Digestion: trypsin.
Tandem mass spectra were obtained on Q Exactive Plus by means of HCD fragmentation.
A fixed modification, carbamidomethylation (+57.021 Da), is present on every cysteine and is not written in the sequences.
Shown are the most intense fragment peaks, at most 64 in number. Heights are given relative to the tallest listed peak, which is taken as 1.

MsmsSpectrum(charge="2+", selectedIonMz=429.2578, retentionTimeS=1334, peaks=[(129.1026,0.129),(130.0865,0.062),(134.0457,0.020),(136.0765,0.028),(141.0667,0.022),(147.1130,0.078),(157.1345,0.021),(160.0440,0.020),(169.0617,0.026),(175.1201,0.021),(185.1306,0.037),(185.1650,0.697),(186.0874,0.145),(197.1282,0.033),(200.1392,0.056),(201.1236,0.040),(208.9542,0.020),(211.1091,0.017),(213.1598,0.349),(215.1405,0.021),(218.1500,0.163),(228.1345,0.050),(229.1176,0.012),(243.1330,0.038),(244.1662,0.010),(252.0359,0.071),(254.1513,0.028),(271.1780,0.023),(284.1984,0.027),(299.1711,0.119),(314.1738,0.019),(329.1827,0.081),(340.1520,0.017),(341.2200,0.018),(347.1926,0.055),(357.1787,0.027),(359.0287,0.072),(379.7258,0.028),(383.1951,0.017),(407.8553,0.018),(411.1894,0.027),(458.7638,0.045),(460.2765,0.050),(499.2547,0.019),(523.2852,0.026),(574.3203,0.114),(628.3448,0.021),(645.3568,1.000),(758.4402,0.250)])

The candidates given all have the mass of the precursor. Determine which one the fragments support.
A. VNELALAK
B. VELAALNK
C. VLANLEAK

VLANLEAK, candidate C. Tally of matched b and y ions: 4 for A, 4 for B and 10 for C.

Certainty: confident, 99%
Peak identities: 645.3568 is y6; 185.1650 is a2; 213.1598 is b2; 758.4402 is y7; 218.1500 is y2; 186.0874 is AN internal; 129.1026 is y1-H2O; 299.1711 is LAN internal; 574.3203 is y5; 329.1827 is y3-H2O; 147.1130 is y1; 130.0865 is y1-NH3; 200.1392 is y2-H2O; 347.1926 is y3; 460.2765 is y4; 228.1345 is NL internal; 201.1236 is y2-NH3; 243.1330 is LE internal; 185.1306 is LA internal; 379.7258 is y7++; 357.1787 is NLE internal; 284.1984 is b3; 215.1405 is LE-CO internal; 157.1345 is LA-CO internal; 314.1738 is y6-H2O++